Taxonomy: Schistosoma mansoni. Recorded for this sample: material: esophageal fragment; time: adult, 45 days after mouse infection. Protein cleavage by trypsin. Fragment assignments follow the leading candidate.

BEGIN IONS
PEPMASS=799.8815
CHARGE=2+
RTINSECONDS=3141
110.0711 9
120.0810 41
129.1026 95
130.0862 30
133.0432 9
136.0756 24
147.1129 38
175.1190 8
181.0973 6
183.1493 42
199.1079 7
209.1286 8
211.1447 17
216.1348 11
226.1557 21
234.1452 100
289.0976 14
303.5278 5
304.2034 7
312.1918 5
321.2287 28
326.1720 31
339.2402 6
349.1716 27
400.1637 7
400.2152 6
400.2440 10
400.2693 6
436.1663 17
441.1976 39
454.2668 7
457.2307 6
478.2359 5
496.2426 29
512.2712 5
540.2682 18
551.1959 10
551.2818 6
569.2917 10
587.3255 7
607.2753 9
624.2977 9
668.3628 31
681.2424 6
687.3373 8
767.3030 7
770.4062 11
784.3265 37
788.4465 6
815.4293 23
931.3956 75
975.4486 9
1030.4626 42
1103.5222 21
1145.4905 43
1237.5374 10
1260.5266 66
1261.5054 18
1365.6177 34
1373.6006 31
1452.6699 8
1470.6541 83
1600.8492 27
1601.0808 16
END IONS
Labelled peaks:
- 234.1452: y2
- 129.1026: y1-H2O
- 1470.6541: y12
- 931.3956: y7
- 1260.5266: y10
- 1145.4905: y9
- 183.1493: PL-CO internal
- 1030.4626: y8
- 120.0810: imm. F
- 441.1976: PLDD internal
- 147.1129: y1
- 784.3265: y6
- 1365.6177: b11
- 1373.6006: y11
- 668.3628: b6
- 326.1720: b6-NH3 2+
- 130.0862: y1-NH3
- 496.2426: y4
- 321.2287: b3-H2O
- 349.1716: y3
- 815.4293: b7
- 226.1557: b2
- 1103.5222: b9
- 540.2682: PLDDV internal
- 211.1447: PL internal
- 436.1663: FC(cam)Q internal
- 289.0976: C(cam)Q internal
- 216.1348: y2-H2O
- 569.2917: b5
- 551.1959: C(cam)QFD internal
- 607.2753: y5-NH3
- 975.4486: b8
- 624.2977: y5
- 133.0432: imm. C(cam)
- 209.1286: b2-NH3
- 687.3373: PLDDVF internal
- 767.3030: y6-NH3
- 454.2668: b4
- 339.2402: b3
- 551.2818: b5-H2O
- 478.2359: y4-H2O
Peptide: KPLDDVFC(cam)QFDSK 99%
Share of listed intensity explained: 84%
Bonds covered: 12 of 12
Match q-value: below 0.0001
Source protein: 2-oxoglutarate dehydrogenase complex component E1 (A0A3Q0KF78)
Residues: 307-319
Species: Schistosoma mansoni
Neutral mass: 1597.748 Da